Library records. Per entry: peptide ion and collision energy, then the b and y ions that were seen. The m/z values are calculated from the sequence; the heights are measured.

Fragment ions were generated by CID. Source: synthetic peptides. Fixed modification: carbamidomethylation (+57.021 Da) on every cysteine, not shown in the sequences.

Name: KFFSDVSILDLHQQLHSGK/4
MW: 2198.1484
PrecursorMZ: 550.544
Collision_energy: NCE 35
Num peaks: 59
181.1079 1 y5 3+
204.1343 1 y2
212.1232 1 b3 2+
214.6162 1 y4 2+
223.7941 1 y6 3+
266.4803 1 y7 3+
271.1583 1 y5 2+
276.1707 1 b2
291.1663 1 y3
312.1666 1 y8 3+
313.1526 1 b5 2+
335.1876 1 y6 2+
349.8613 3 y9 3+
362.6869 1 b6 2+
388.2036 2 y10 3+
399.2169 1 y7 2+
406.2029 7 b7 2+
423.2391 1 b3
425.8983 9 y11 3+
428.2252 2 y4
462.7449 2 b8 2+
463.5930 13 y12 3+
467.7463 6 y8 2+
468.2504 6 b12 3+
492.6037 18 y13 3+
510.2711 2 b4
519.2869 5 b9 2+
524.2883 18 y9 2+
525.6265 6 y14 3+
541.3093 29 y5
563.9688 1 y15 3+
581.8018 21 y10 2+
591.3174 1 b15 3+
625.2980 20 b5
633.3425 2 b11 2+
638.3439 100 y11 2+
642.0023 5 y17 3+
666.0144 1 b17 3+
669.3679 2 y6
685.0215 3 b18 3+
694.8859 34 y12 2+
701.8719 3 b12 2+
724.3665 16 b6
738.4019 57 y13 2+
765.9012 1 b13 2+
787.9361 2 y14 2+
797.4265 1 y7
811.3985 12 b7
829.9305 1 b14 2+
845.4496 1 y15 2+
886.4725 1 b15 2+
888.9656 9 y16 2+
924.4825 5 b8
934.4854 1 y8
962.4998 1 y17 2+
998.5180 1 b17 2+
1037.5667 1 b9
1047.5695 1 y9
1152.5935 1 b10

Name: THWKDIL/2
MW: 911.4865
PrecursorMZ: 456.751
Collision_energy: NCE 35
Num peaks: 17
132.1019 1 y1
239.1139 55 b2
244.6576 1 y4 2+
245.1860 4 y2
277.1477 1 b4 2+
334.6612 4 b5 2+
337.6972 1 y5 2+
360.2129 1 y3
391.2032 71 b6 2+
406.2267 33 y6 2+
425.1932 11 b3
488.3079 7 y4
553.2881 5 b4
668.3151 10 b5
674.3872 100 y5
781.3992 15 b6
811.4461 1 y6

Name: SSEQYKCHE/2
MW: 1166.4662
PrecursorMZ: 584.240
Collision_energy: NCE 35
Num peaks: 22
175.0713 3 b2
285.1194 12 y2
287.1261 1 y4 2+
304.1139 6 b3
362.1690 1 b6 2+
368.6578 2 y5 2+
432.1725 15 b4
432.6871 15 y6 2+
442.1844 4 b7 2+
445.1500 26 y3
497.2084 100 y7 2+
510.7138 70 b8 2+
540.7244 27 y8 2+
573.2449 38 y4
595.2358 9 b5
723.3308 9 b6
736.3083 44 y5
864.3669 10 y6
883.3615 14 b7
993.4095 6 y7
1020.4203 9 b8
1080.4415 1 y8

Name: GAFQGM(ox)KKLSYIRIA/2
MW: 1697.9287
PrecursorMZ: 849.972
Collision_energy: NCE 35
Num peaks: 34
276.1343 11 b3
359.2401 21 y3
404.1928 3 b4
418.2554 1 y7 2+
461.2143 7 b5
472.3242 19 y4
482.3029 2 y8 2+
489.2655 1 b9 2+
546.3504 5 y9 2+
608.2497 12 b6
614.3132 2 b11 2+
619.8681 5 y10 2+
635.3875 36 y5
648.3788 14 y11 2+
712.4081 16 y12 2+
722.4196 90 y6
736.3447 58 b7
748.9058 69 b13 2+
785.9423 46 y13 2+
805.4478 100 b14 2+
821.4609 18 y14 2+
835.5036 93 y7
864.4396 13 b8
963.5986 99 y8
977.5237 22 b9
1064.5558 13 b10
1091.6935 41 y9
1227.6190 10 b11
1238.7289 7 y10
1295.7504 24 y11
1340.7031 14 b12
1423.8090 4 y12
1496.8042 1 b13
1570.8774 1 y13

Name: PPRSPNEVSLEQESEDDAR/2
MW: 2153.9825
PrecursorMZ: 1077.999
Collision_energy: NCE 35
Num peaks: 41
351.2139 3 b3
361.1830 25 y3
438.2459 2 b4
476.2100 9 y4
482.7460 1 b9 2+
535.2987 1 b5
596.2598 1 y10 2+
605.2526 3 y5
649.3416 5 b6
667.8386 1 b12 2+
689.3101 1 y12 2+
692.2845 29 y6
732.3599 2 b13 2+
778.3842 27 b7
810.8528 1 y14 2+
821.3271 5 y7
859.3792 2 y15 2+
877.4526 9 b8
897.9106 5 b16 2+
902.8952 1 y16 2+
949.3857 25 y8
955.4241 7 b17 2+
964.4847 4 b9
990.9427 2 b18 2+
1029.4722 13 y18 2+
1191.5125 5 y10
1206.6113 41 b11
1278.5444 14 y11
1334.6699 5 b12
1377.6128 37 y12
1463.7125 33 b13
1506.6554 5 y13
1550.7445 2 b14
1620.6984 2 y14
1679.7871 13 b15
1717.7511 13 y15
1794.8141 56 b16
1804.7832 20 y16
1909.8411 100 b17
1960.8843 1 y17
1980.8782 6 b18

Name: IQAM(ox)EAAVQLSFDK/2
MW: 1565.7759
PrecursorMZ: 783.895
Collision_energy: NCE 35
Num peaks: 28
242.1499 6 b2
262.1397 2 y2
313.1870 7 b3
409.2082 10 y3
454.2478 1 y8 2+
460.2224 5 b4
496.2402 38 y4
554.2877 2 y10 2+
589.2650 10 b5
609.3243 22 y5
627.8054 5 y11 2+
660.3021 15 b6
663.3239 21 y12 2+
727.3532 13 y13 2+
731.3392 22 b7
737.3828 42 y6
830.4077 21 b8
836.4512 36 y7
907.4883 33 y8
958.4662 15 b9
978.5255 32 y9
1071.5503 32 b10
1107.5681 26 y10
1158.5823 9 b11
1254.6035 20 y11
1305.6508 3 b12
1325.6406 100 y12
1420.6777 7 b13

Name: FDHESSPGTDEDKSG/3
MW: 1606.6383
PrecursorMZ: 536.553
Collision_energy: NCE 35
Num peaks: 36
163.0713 4 y2
263.1026 4 b2
265.1057 1 b4 2+
268.1216 2 y5 2+
291.1663 9 y3
308.6217 1 b5 2+
325.6350 14 y6 2+
352.1377 5 b6 2+
376.1589 20 y7 2+
400.6641 19 b7 2+
406.1932 27 y4
429.1748 13 b8 2+
453.1960 100 y9 2+
479.6987 62 b9 2+
496.7120 12 y10 2+
535.2358 4 y5
537.2122 1 b10 2+
540.2280 1 y11 2+
601.7335 22 b11 2+
616.2361 10 b5
650.2628 56 y6
659.2469 6 b12 2+
673.2787 4 y13 2+
703.2682 91 b6
723.2944 34 b13 2+
730.7922 37 y14 2+
751.3104 7 y7
766.8104 27 b14 2+
800.3210 2 b7
808.3319 12 y8
857.3424 12 b8
905.3847 4 y9
958.3901 7 b9
1073.4170 1 b10
1202.4596 1 b11
1317.4866 1 b12

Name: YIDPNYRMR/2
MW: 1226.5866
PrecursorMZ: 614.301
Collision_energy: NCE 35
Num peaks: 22
175.1190 1 y1
277.1547 1 b2
306.1594 1 y2
313.1656 1 y4 2+
370.1870 1 y5 2+
392.1816 1 b3
418.7134 100 y6 2+
461.7245 1 b7 2+
462.2606 1 y3
476.2269 1 y7 2+
489.2344 1 b4
527.2448 1 b8 2+
532.7689 1 y8 2+
603.2773 1 b5
625.3239 1 y4
739.3668 1 y5
766.3406 1 b6
836.4196 1 y6
922.4418 1 b7
951.4465 1 y7
1053.4822 1 b8
1064.5305 1 y8

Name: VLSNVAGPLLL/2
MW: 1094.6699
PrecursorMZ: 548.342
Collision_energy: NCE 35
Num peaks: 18
213.1598 3 b2
245.1860 16 y2
300.1918 3 b3
358.2700 1 y3
414.2347 4 b4
455.3228 11 y4
512.3442 84 y5
513.3031 100 b5
583.3813 95 y6
584.3402 81 b6
641.3617 4 b7
682.4498 4 y7
738.4145 1 b8
796.4927 5 y8
851.4985 39 b9
883.5247 8 y9
964.5826 51 b10
996.6088 9 y10

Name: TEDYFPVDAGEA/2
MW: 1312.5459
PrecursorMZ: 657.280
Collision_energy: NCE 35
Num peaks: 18
219.0975 2 y2
231.0975 8 b2
276.1190 13 y3
346.1245 40 b3
347.1561 20 y4
462.1831 64 y5
509.1878 74 b4
561.2515 27 y6
658.3043 1 y7
753.3090 14 b6
805.3727 95 y8
852.3774 100 b7
967.4044 35 b8
968.4360 19 y9
1038.4415 22 b9
1083.4629 6 y10
1095.4629 9 b10
1224.5055 8 b11

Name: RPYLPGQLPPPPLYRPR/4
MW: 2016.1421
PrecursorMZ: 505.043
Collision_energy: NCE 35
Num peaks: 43
175.1190 1 y1
209.1159 1 b3 2+
214.6400 1 y3 2+
235.4783 1 y5 3+
254.1611 1 b2
265.6579 1 b4 2+
272.1717 1 y2
300.1801 1 y7 3+
314.1843 1 b5 2+
332.5310 1 y8 3+
342.6950 1 b6 2+
352.7137 1 y5 2+
364.8819 28 y9 3+
401.2401 1 y6 2+
402.5766 4 y10 3+
406.7243 6 b7 2+
417.2245 1 b3
428.2728 1 y3
445.2628 1 y11 3+
449.7665 3 y7 2+
463.2664 42 b8 2+
464.2700 34 y12 3+
496.6209 2 y13 3+
498.2929 4 y8 2+
511.7927 1 b9 2+
530.3085 2 b4
546.8193 100 y9 2+
560.3191 1 b10 2+
588.6700 1 y15 3+
603.3613 7 y10 2+
608.8455 1 b11 2+
621.0209 1 y16 3+
627.3613 1 b5
657.3719 1 b12 2+
667.3906 1 y11 2+
684.3828 1 b6
695.9013 1 y12 2+
704.4202 1 y5
744.4277 1 y13 2+
812.4413 6 b7
898.5258 1 y7
925.5254 4 b8
1022.5782 1 b9